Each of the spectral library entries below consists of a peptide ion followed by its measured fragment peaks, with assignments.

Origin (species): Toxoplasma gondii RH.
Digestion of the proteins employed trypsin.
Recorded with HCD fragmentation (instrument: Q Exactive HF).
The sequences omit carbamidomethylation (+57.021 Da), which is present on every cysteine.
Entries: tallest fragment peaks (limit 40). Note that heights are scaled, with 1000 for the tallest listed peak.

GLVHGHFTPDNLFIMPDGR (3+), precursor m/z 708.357
(175.12,116) [y1+];
(187.14,436);
(201.12,83);
(213.09,203) [internal PD];
(215.14,373);
(229.12,83);
(232.14,1000) [y2+];
(233.17,120) [internal LF-CO];
(244.17,118);
(247.11,86);
(261.16,90) [internal LF];
(327.13,413) [internal PDN];
(425.23,94) [b8++];
(427.20,196) [y4-NH3+];
(444.22,502) [y4+];
(531.26,138) [b10++];
(573.33,99) [a6+];
(574.28,84);
(575.26,648) [y5+];
(579.28,115) [b11-H2O++];
(579.77,84) [b11-NH3++];
(588.28,429) [b11++];
(601.32,179) [b6+];
(630.83,87);
(644.83,230) [b12++];
(650.35,133);
(688.34,913) [y6+];
(748.39,168) [b7+];
(791.36,135);
(831.43,356) [b8-H2O+];
(835.41,781) [y7+];
(849.44,274) [b8+];
(904.45,143);
(948.48,81);
(975.48,228);
(1062.53,127);
(1104.53,198);
(1175.56,179) [b11+];
(1203.59,182);
(1288.64,94) [b12+]
How sure: 0.99